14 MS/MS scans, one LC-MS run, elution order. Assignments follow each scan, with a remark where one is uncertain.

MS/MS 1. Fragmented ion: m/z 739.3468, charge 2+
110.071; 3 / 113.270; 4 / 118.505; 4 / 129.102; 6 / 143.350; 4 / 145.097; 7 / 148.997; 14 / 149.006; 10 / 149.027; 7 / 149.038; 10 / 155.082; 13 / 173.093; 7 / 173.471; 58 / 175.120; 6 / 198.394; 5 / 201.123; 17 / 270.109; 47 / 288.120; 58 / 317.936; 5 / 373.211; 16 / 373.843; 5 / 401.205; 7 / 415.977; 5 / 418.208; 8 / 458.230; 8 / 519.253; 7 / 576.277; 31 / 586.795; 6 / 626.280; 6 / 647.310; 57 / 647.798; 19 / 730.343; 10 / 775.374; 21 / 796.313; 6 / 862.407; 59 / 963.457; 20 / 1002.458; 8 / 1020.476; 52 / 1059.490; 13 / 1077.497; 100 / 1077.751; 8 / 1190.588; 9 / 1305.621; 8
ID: ATDLGGTSQAGTS(+27.99)QR
Confidence in the match: 85%
Modified residues: formylation on S13
Formula: C57H96N20O26
Monoisotopic mass: 1476.6805 Da
From protein: Zinc finger CCCH-type antiviral protein 1 (ZC3HAV1, Q7Z2W4)
Species: Homo sapiens
Peak annotations: 1077.497 [y11], 862.407 [y8], 288.120 [b3], 647.310 [y6], 1020.476 [y10], 270.109 [b3-H2O], 576.277 [y5], 775.374 [y7], 963.457 [y9], 373.211 [a4], 155.082 [b2-H2O], 1059.490 [y11-H2O], 730.343 [prec-H2O^2+], 1190.588 [y12], 458.230 [b5], 418.208 [y3], 1002.458 [y10-H2O], 1305.621 [y13], 145.097 [a2], 401.205 [b4], 519.253 [y4], 173.093 [b2], 586.795 [y12-H2O^2+], 175.120 [y1]

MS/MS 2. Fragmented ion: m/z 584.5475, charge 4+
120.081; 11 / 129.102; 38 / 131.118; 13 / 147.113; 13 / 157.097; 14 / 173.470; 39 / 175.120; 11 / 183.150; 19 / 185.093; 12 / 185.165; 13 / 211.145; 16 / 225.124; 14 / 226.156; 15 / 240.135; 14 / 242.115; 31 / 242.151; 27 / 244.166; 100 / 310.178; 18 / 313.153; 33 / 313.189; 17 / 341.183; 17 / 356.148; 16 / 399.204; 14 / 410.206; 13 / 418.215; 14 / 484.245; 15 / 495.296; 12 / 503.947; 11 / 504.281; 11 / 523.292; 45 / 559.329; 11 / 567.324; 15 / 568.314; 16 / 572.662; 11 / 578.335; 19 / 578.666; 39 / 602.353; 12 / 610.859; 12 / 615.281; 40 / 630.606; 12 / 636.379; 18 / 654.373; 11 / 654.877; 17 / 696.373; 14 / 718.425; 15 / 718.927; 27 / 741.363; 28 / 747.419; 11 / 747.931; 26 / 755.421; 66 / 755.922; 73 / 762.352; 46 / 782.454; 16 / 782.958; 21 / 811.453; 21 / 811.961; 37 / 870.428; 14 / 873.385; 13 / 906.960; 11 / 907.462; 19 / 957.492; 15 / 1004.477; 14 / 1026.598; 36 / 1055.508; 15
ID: PSGAPIIGPKPTSQNQFSEHDK
Confidence in the match: 90%
Modified residues: none
Formula: C102H159N29O34
Monoisotopic mass: 2334.1604 Da
From protein: Tight junction protein 1 (TJP1, Q07157)
Species: Homo sapiens
Peak annotations: 762.352 [y6], 523.292 [b6], 615.281 [y5], 129.102 [y1-H2O], 313.153 [b4], 242.115 [b3], 907.462 [y16^2+ isotope], 636.379 [b7], 157.097 [a2], 399.204 [y3], 147.113 [y1], 410.206 [b5], 873.385 [y7-NH3], 602.353 [b13^2+], 185.093 [b2], 495.296 [a6], 120.081 [imm(F)], 906.960 [y16^2+]

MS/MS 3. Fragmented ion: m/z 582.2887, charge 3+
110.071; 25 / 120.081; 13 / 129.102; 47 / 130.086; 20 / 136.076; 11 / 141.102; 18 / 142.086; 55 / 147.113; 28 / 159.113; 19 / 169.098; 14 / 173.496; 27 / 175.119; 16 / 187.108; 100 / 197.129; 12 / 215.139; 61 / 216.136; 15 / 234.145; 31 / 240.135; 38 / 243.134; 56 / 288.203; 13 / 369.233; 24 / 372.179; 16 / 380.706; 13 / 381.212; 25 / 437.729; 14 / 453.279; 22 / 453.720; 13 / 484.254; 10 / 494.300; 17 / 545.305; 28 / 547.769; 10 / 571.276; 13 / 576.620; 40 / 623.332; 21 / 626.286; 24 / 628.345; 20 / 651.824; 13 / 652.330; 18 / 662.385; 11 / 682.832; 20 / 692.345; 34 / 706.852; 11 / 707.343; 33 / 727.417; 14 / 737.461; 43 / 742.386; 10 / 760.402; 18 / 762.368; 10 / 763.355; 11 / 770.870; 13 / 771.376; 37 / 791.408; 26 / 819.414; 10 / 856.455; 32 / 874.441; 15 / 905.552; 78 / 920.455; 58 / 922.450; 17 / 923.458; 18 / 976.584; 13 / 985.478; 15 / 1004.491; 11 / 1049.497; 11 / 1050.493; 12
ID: K(+58.01)QQGLEENHELFSK
Confidence in the match: 75%
Peak annotations: 129.102 [y1-H2O], 576.620 [prec-NH3^3+], 771.376 [y13-NH3^2+], 707.343 [y12-NH3^2+], 234.145 [y2], 147.113 [y1], 110.071 [imm(H)], 381.212 [y3], 626.286 [b10^2+], 623.332 [y5], 682.832 [b11^2+], 130.086 [y1-NH3], 159.113 [a1], 652.330 [y11^2+ isotope], 760.402 [y6], 494.300 [y4], 372.179 [internal LEE], 985.478 [b8], 874.441 [y7], 216.136 [y2-H2O], 437.729 [y7^2+], 380.706 [y6^2+], 770.870 [y13-H2O^2+], 651.824 [y11^2+], 120.081 [imm(F)], 706.852 [y12-H2O^2+], 742.386 [b6]

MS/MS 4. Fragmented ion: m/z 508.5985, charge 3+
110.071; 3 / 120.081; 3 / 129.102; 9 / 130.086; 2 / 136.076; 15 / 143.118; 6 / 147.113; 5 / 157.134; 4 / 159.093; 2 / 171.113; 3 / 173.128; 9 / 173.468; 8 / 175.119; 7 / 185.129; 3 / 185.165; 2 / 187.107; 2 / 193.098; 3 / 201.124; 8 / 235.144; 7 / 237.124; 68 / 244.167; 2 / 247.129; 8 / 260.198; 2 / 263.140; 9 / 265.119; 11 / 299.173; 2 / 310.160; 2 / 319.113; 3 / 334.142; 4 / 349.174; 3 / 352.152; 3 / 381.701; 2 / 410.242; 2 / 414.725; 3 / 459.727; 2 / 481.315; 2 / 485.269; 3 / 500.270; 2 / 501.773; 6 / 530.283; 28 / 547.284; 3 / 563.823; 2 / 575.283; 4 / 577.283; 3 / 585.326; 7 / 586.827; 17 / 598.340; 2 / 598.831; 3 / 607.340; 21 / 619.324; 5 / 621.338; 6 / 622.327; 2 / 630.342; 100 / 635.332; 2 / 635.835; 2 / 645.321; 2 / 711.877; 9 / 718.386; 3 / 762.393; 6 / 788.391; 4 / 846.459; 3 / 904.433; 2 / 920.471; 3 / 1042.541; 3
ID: TYSLGSALRPSTS(+27.99)R
Confidence in the match: 30%
Other possibilities: TYSLGSALRPS(+27.99)TSR - 30%; TYSLGS(+27.99)ALRPSTSR - 10%; TYSLGSALRPST(+27.99)SR - 10%
The doubt is over which residue is modified.
From protein: Vimentin (VIM, P08670)
Species: Homo sapiens
Peak annotations, assuming the first: 630.342 [y12^2+], 237.124 [a2], 530.283 [y10^2+], 586.827 [y11^2+], 136.076 [imm(Y)], 265.119 [b2], 173.128 [internal SL-CO], 711.877 [y13^2+], 201.124 [internal SL], 175.119 [y1], 501.773 [y9^2+], 143.118 [internal LG-CO], 621.338 [y12-H2O^2+], 762.393 [prec^2+], 575.283 [y5], 157.134 [internal AL-CO], 334.142 [b3-H2O], 171.113 [internal LG], 1042.541 [y10-NH3], 352.152 [b3], 185.129 [internal AL]

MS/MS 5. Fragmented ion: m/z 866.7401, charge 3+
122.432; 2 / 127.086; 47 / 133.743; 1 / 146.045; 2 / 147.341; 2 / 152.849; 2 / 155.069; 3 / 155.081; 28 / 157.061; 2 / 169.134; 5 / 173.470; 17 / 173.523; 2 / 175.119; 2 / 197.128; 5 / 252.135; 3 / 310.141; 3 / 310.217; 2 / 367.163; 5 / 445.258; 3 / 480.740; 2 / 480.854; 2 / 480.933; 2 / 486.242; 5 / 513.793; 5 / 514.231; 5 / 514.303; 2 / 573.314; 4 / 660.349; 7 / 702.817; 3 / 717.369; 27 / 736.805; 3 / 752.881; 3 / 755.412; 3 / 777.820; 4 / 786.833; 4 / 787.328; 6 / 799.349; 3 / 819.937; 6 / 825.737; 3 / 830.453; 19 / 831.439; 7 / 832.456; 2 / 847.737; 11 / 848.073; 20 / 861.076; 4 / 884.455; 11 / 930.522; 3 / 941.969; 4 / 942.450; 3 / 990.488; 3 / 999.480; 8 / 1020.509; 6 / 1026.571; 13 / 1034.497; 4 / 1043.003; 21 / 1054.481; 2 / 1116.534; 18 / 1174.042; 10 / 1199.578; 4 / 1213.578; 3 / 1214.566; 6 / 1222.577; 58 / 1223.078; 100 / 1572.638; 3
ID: GPPDFSS(+27.99)DEEREPTPVLGSGAAAAGR
Confidence in the match: 85%
Modified residues: formylation on S7
Formula: C109H168N32O42
Monoisotopic mass: 2597.1994 Da
From protein: Lamina-associated polypeptide 2, isoform alpha (TMPO, P42166)
Species: Homo sapiens
Peak annotations: 1223.078 [y24^2+ isotope], 1222.577 [y24^2+], 127.086 [a2], 155.081 [b2], 717.369 [y9], 1043.003 [y21^2+], 848.073 [y25^3+ isotope], 830.453 [y10], 1116.534 [y22^2+], 1026.571 [y12], 884.455 [y18^2+], 847.737 [y25^3+], 1174.042 [y23^2+], 999.480 [y20^2+], 660.349 [y8], 787.328 [b14^2+ isotope], 819.937 [y17^2+], 514.231 [b5], 367.163 [b4], 513.793 [y12^2+], 169.134 [internal PV-CO], 197.128 [internal PV], 573.314 [y7], 786.833 [b14^2+], 941.969 [y19^2+], 861.076 [prec-NH3^3+], 777.820 [b14-H2O^2+], 1034.497 [y21-NH3^2+], 1213.578 [y24-H2O^2+], 990.488 [y20-H2O^2+], 755.412 [y16^2+], 252.135 [b3], 310.141 [internal PPD], 445.258 [y5], 1572.638 [b14], 175.119 [y1]

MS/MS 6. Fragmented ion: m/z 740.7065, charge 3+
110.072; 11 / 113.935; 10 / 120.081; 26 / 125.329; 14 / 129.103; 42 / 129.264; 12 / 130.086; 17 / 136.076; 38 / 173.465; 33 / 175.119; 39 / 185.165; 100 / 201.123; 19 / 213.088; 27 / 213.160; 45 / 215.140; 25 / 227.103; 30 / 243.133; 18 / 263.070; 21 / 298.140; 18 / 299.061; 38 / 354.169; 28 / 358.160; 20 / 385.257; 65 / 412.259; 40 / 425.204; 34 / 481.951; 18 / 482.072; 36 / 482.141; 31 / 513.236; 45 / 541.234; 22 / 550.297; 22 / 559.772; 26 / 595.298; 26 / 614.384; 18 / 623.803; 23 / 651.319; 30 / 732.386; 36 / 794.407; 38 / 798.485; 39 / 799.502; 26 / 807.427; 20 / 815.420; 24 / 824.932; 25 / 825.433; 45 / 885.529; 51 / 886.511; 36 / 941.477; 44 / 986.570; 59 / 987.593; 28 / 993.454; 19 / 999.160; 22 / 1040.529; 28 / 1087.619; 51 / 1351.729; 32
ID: VLEDDPEATYTTSGGK(+58.01)IPIR
Confidence in the match: 35%
Peak annotations: 185.165 [a2], 385.257 [y3], 986.570 [y9], 1087.619 [y10], 885.529 [y8], 825.433 [y15^2+ isotope], 213.160 [b2], 175.119 [y1], 798.485 [y7], 136.076 [imm(Y)], 1351.729 [y12], 824.932 [y15^2+], 358.160 [internal LED], 298.140 [internal PEA]

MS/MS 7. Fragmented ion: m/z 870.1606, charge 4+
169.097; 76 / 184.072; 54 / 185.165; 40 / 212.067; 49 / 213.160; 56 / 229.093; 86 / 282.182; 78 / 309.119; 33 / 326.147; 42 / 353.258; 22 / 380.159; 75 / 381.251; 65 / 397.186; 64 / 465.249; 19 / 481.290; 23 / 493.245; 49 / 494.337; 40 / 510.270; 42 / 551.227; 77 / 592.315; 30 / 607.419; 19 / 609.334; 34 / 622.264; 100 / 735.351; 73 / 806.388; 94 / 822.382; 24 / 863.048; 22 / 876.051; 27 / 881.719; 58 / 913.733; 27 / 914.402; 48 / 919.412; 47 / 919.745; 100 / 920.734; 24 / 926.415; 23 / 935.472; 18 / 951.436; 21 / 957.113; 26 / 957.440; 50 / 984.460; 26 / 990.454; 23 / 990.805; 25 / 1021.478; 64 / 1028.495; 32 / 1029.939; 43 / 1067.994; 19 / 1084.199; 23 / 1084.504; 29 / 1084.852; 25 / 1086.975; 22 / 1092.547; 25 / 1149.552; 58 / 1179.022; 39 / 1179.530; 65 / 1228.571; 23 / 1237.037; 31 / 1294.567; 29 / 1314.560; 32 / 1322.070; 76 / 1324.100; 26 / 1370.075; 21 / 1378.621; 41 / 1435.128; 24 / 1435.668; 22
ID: NNPAIVIIGNN(+0.98)GQIHYDHQNDGASQALASC(+58.01)QR
Confidence in the match: 85%
Other possibilities: NNPAIVIIGN(+0.98)NGQIHYDHQNDGASQALASC(+58.01)QR - 10%
The doubt is over which residue is modified.
Modified residues: deamidation on N11 and carboxymethylation on C30
Formula: C144H225N47O52S
Monoisotopic mass: 3476.6127 Da
From protein: Protein ERGIC-53 (LMAN1, P49257)
Species: Homo sapiens
Peak annotations, assuming the first: 919.745 [y25^3+ isotope], 622.264 [y5], 806.388 [y7], 229.093 [b2], 282.182 [internal PAI], 551.227 [y4], 169.097 [internal PA], 1322.070 [y24^2+], 380.159 [b4-NH3], 735.351 [y6], 1179.530 [y21^2+ isotope], 381.251 [internal PAIV], 397.186 [b4], 1021.478 [y9], 881.719 [y24^3+], 1149.552 [y11], 213.160 [internal IV], 957.440 [y26^3+ isotope], 212.067 [b2-NH3], 493.245 [b5-NH3], 919.412 [y25^3+], 1029.939 [y18^2+], 326.147 [b3], 510.270 [b5], 1378.621 [y13], 494.337 [internal PAIVI], 185.165 [internal IV-CO], 1179.022 [y21^2+], 609.334 [b6], 309.119 [b3-NH3], 592.315 [b6-NH3], 957.113 [y26^3+], 607.419 [internal PAIVII]

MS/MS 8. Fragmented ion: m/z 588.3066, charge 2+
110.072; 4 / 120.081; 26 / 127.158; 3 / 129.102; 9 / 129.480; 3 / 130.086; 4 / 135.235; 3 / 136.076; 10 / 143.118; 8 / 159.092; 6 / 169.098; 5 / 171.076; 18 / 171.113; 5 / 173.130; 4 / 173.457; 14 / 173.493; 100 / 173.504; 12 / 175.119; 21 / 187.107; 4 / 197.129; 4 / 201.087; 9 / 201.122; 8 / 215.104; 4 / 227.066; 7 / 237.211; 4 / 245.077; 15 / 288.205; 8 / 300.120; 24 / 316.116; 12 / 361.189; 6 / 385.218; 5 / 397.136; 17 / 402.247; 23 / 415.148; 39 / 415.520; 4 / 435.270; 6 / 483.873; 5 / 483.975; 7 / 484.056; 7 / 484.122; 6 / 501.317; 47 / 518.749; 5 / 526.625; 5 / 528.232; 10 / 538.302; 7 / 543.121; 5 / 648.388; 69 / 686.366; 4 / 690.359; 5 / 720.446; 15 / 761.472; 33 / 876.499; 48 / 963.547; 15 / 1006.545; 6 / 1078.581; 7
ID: (+27.99)-AAEDLFVNIR
Confidence in the match: 90%
Modified residues: formylation on the N-terminus
Formula: C52H82N14O17
Monoisotopic mass: 1174.5982 Da
From protein: Nck-associated protein 1 (NCKAP1, Q9Y2A7)
Species: Homo sapiens
Peak annotations: 648.388 [y5], 876.499 [y7], 501.317 [y4], 415.148 [b4], 761.472 [y6], 120.081 [imm(F)], 300.120 [b3], 402.247 [y3], 175.119 [y1], 171.076 [b2], 397.136 [b4-H2O], 245.077 [internal ED], 316.116 [internal AED], 528.232 [b5], 201.087 [internal AE], 288.205 [y2], 227.066 [internal ED-H2O], 361.189 [internal FVN], 385.218 [y3-NH3]

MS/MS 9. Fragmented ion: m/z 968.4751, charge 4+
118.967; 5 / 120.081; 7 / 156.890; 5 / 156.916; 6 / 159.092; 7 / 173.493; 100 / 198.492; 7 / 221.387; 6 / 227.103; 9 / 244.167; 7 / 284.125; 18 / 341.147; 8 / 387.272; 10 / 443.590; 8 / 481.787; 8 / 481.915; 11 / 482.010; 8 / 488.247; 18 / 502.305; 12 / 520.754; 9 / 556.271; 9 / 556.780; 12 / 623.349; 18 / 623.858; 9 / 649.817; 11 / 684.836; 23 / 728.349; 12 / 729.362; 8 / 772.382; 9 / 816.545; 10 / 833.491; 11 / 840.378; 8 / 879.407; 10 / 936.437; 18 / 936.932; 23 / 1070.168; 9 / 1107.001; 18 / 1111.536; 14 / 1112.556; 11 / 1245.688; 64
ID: RPEAAK(+58.01)EEAAWASSSAGNPADGLATEPESVFALDVLR
Confidence in the match: 35%
Peak annotations: 1245.688 [y11], 936.932 [b18^2+ isotope], 684.836 [b12^2+], 623.349 [y11^2+], 936.437 [b18^2+], 284.125 [internal PAD], 1111.536 [b10], 502.305 [y4], 728.349 [b13^2+], 833.491 [y7], 1112.556 [y22-H2O^2+], 387.272 [y3], 879.407 [b17^2+], 520.754 [b9^2+], 556.271 [b10^2+], 227.103 [internal PE], 341.147 [internal PADG], 159.092 [imm(W)], 120.081 [imm(F)]

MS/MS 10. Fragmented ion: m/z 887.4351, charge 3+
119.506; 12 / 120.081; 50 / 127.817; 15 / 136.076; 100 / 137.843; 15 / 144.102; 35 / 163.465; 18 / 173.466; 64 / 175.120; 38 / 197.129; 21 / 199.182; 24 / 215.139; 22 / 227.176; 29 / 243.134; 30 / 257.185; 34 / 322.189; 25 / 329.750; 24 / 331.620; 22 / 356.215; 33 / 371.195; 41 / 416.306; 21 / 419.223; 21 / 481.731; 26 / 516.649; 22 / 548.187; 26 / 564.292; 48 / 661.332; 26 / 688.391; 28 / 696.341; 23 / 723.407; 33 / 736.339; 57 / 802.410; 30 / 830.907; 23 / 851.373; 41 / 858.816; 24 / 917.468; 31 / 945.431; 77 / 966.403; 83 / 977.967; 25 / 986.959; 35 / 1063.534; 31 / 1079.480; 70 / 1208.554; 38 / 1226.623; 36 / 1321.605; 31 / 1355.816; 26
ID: QPPLSTVPADGYILELDDGN(+0.98)GGQFR
Confidence in the match: 90%
Modified residues: deamidation on N20
Formula: C117H178N30O41
Monoisotopic mass: 2659.2766 Da
From protein: E3 ubiquitin-protein ligase TRIM9 (TRIM9, Q9C026)
Species: Homo sapiens
Peak annotations: 136.076 [imm(Y)], 966.403 [y9], 1079.480 [y10], 736.339 [y7], 120.081 [imm(F)], 564.292 [y5], 851.373 [y8], 175.120 [y1], 1226.623 [b12], 723.407 [b7], 1063.534 [b11], 1321.605 [y12], 243.134 [internal LE], 227.176 [internal IL], 322.189 [y2], 199.182 [internal IL-CO], 215.139 [internal LE-CO], 197.129 [internal VP]

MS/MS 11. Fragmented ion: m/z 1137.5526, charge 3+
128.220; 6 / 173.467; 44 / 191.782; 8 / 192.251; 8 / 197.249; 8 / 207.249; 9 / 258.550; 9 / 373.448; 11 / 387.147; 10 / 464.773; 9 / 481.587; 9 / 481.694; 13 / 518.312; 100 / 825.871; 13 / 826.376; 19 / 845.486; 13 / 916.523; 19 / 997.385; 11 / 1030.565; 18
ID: FTSQPEPSSVYAGNNAILNC(+58.01)EVNADLVPFVR at M+1
Confidence in the match: 60%
Peak annotations: 518.312 [y4], 916.523 [y8], 1030.565 [y9], 845.486 [y7]

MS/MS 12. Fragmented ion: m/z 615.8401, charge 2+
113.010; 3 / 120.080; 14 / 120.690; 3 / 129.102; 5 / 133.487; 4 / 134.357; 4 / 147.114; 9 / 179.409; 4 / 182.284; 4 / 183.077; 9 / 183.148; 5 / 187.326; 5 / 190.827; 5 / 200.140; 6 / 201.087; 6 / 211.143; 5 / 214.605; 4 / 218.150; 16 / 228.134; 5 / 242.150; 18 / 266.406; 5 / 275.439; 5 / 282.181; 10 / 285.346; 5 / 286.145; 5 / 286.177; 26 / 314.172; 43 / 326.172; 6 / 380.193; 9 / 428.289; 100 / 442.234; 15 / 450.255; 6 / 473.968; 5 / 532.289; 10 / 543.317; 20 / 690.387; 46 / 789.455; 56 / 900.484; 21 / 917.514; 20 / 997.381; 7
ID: (+27.99)-TALQVFDPLAK
Confidence in the match: 90%
Modified residues: formylation on the N-terminus
Formula: C57H91N13O17
Monoisotopic mass: 1229.6656 Da
From protein: Synaptojanin-2 (SYNJ2, O15056)
Species: Homo sapiens
Peak annotations: 428.289 [y4], 789.455 [y7], 690.387 [y6], 314.172 [b3], 286.177 [a3], 900.484 [y8-NH3], 917.514 [y8], 543.317 [y5], 242.150 [internal LQ], 218.150 [y2], 442.234 [b4], 120.080 [imm(F)], 282.181 [internal PLA], 147.114 [y1], 183.077 [b2-H2O], 200.140 [y2-H2O], 201.087 [b2], 326.172 [internal DPL], 450.255 [y8-H2O^2+], 228.134 [internal QV], 183.148 [internal PL-CO], 129.102 [y1-H2O], 211.143 [internal PL]

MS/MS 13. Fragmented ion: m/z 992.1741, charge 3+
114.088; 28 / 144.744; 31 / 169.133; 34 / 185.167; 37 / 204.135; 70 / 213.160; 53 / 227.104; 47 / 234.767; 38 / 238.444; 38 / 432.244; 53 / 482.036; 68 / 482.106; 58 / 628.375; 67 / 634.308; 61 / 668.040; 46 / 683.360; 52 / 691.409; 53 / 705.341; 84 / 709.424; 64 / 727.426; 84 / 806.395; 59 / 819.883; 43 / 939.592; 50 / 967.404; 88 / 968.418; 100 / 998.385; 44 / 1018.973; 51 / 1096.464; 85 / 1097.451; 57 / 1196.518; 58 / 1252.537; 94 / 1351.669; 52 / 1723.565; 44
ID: VLSTLNVLVTPELLETGVEC(+58.01)TASN(+0.98)DLGK
Confidence in the match: 90%
Modified residues: carboxymethylation on C20 and deamidation on N24
Formula: C128H216N30O48S
Monoisotopic mass: 2973.5104 Da
From protein: Cell surface glycoprotein MUC18 (MCAM, P43121)
Species: Homo sapiens
Peak annotations: 1252.537 [y12], 967.404 [y9], 1096.464 [y10], 705.341 [y7], 727.426 [b7], 204.135 [y2], 628.375 [b6], 709.424 [b7-H2O], 634.308 [y6], 806.395 [y8], 213.160 [b2], 432.244 [y4], 683.360 [internal PELLET], 939.592 [b9], 227.104 [internal PE], 185.167 [a2]

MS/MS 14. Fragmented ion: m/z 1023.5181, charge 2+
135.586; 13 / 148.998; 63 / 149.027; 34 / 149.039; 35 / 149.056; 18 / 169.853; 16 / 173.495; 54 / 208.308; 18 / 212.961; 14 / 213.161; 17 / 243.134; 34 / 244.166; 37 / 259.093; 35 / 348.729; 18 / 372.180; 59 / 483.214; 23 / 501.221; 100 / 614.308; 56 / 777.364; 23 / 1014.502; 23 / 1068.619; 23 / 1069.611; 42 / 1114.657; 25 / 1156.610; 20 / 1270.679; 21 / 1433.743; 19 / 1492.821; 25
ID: (+27.99)-TLEELYLDANQIEELPK
Confidence in the match: 40%
Peak annotations: 501.221 [b4], 372.180 [b3], 614.308 [b5], 244.166 [y2], 259.093 [internal EE], 243.134 [b2], 483.214 [b4-H2O], 1014.502 [prec-H2O^2+], 777.364 [b6]

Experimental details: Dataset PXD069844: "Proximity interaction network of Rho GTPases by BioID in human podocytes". Species of origin: Homo sapiens. Sample details: material: immortalized podocytes, streptavidin pulldown; treatment: BioID bait Rac1; genotype: nucleotide-free mutant. The enzyme used for digestion was trypsin. The spectra were recorded on Orbitrap Fusion.